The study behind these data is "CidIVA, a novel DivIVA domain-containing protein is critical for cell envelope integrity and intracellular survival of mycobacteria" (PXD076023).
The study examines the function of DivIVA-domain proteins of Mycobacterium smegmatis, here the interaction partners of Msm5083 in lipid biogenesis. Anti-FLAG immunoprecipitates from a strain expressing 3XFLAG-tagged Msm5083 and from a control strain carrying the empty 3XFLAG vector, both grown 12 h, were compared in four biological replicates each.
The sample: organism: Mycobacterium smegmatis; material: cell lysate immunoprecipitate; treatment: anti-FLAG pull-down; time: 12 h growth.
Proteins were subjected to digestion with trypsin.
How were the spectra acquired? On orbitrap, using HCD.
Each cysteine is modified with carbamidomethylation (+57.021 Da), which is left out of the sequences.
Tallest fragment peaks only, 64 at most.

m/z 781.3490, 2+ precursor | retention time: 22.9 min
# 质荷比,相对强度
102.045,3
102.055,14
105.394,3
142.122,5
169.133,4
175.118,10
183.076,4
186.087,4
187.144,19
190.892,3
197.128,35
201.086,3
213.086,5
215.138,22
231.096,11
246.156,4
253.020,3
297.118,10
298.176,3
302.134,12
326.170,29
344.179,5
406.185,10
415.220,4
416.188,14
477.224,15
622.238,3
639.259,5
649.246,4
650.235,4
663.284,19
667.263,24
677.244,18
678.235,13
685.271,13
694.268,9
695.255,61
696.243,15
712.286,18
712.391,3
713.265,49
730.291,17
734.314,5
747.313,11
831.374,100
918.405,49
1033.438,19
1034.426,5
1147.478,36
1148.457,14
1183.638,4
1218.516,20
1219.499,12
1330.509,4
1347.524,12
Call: LTEANDSPAGEACAR
Confidence in the match: 99%
Mods: only the fixed ones | Calculated mass: 1560.6838 Da | Measured neutral mass: 1560.683 Da | Stretches of unproven order: L1-T2, G10-E11
Peaks accounted for: {"y1": 175.12, "y2": 246.16, "y3": 406.19, "y4": 477.22, "y6": 663.28, "y7": 734.31, "y8": 831.37, "y8^2": 416.19, "y9": 918.41, "y10": 1033.44, "y11": 1147.48, "y12": 1218.52, "b2": 215.14, "b3": 344.18, "b4": 415.22, "y13-17": 1330.51, "b2-18": 197.13, "b3-18": 326.17, "a2": 187.14, "internal EA-18": 183.08, "internal AN": 186.09, "internal EA": 201.09, "internal TE-18": 213.09, "internal TE": 231.10, "internal TEA": 302.13, "Imm-E": 102.06}